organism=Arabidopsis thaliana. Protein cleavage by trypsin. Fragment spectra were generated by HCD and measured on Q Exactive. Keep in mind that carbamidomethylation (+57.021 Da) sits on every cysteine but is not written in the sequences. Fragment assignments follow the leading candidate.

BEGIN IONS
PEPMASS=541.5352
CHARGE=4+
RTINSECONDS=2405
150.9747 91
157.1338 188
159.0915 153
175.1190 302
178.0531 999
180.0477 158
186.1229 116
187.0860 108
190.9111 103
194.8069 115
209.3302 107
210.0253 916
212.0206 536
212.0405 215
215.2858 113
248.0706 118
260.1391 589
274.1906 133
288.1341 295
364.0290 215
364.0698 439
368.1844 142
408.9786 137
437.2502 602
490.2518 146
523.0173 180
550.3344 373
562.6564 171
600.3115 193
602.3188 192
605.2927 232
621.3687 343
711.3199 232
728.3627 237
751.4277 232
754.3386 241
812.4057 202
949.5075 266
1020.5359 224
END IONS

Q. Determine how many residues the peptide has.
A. Length: 19 residues.

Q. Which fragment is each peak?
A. y1 +R (175.12); y2 +V (274.19); y3 +Y (437.25); y4 +L (550.33); y5 +A (621.37); y8 +AQE (949.51); y9 +A (1020.54); y16^3+ (602.32); b2 +TW (288.13); a2 (260.14); immonium W (159.09)

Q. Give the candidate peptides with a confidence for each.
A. TWAGKEENVKAAQEALYVR (near certain, 99%)

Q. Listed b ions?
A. b2.